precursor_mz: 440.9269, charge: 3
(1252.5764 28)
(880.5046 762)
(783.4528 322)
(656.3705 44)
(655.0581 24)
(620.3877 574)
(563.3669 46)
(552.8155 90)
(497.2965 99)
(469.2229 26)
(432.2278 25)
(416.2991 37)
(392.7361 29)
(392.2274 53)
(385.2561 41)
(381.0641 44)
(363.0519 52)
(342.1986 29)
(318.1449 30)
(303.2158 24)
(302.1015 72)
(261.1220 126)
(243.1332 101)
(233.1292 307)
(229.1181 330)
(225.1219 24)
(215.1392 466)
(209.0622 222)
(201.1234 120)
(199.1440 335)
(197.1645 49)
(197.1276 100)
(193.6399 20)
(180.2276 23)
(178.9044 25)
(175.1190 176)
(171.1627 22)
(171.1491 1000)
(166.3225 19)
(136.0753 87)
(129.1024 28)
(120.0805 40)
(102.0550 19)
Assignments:
- y1+, 175.1190
- y2+, 303.2158
- y3+, 416.2991
- y4+, 563.3669
- y5+, 620.3877
- y6+, 783.4528
- y6++, 392.2274
- y7+, 880.5046
- y8++, 497.2965
- b2+, 199.1440
- y9-H2O++, 552.8155
- a2+, 171.1491
- int(VE-CO), 201.1234
- int(EL-CO), 215.1392
- int(EL-H2O), 225.1219
- int(VE), 229.1181
- int(PY-CO), 233.1292
- int(EL), 243.1332
- int(PY), 261.1220
- int(PYG), 318.1449
- E immonium, 102.0550
- F immonium, 120.0805
- Y immonium, 136.0753
Plausible peptides: {"VVELPYGFIKR": 0.99}
Mods: none | Molecular formula: C64H101N15O15 | Calculated mass: 1319.7602 Da | Precursor error: -1.0 ppm | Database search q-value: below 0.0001 | Source protein: Catabolite control protein A (BSQ49_08320, A0A3Q8CM99) | Position in protein: 319-329 | Precursor neutral mass: 1319.759 Da

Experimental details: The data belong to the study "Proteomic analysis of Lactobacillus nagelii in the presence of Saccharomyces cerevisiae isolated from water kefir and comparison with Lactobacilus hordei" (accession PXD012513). Recorded for this sample: organism: Liquorilactobacillus hordei; strain: TMW 1.1822; material: whole culture cells; treatment: none (single culture); time: 10 hour; medium: water kefir medium. The digesting enzyme was trypsin. Instrument used: Q Exactive HF. Fragmentation used: HCD.